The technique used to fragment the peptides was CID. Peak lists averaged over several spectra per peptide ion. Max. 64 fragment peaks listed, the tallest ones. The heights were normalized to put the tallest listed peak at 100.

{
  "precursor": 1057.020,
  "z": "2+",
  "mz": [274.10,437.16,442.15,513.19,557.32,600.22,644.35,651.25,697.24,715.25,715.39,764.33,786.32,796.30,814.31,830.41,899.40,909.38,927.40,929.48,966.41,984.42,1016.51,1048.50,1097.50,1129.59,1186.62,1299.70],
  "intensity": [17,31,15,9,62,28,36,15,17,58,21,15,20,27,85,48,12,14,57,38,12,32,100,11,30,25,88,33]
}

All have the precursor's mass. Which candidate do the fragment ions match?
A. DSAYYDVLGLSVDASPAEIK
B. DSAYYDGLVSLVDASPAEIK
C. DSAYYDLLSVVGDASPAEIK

Option A. The b and y ion matches total 17 for A, 11 for B and 8 for C.

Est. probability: 0.99
Fragment ions: {"y(5)": 557.32, "y(6)": 644.35, "y(7)": 715.39, "y(8)": 830.41, "y(9)": 929.48, "y(10)": 1016.51, "y(11)": 1129.59, "y(12)": 1186.62, "y(13)": 1299.70, "b(3)": 274.10, "b(4)": 437.16, "b(5)": 600.22, "b(6)": 715.25, "b(7)": 814.31, "b(8)": 927.40, "b(9)": 984.42, "b(10)": 1097.50, "b(6)-H2O": 697.24, "b(7)-H2O": 796.30, "b(8)-H2O": 909.38, "b(9)-H2O": 966.41, "a(7)": 786.32, "a(8)": 899.40, "YYD internal": 442.15, "AYYD internal": 513.19}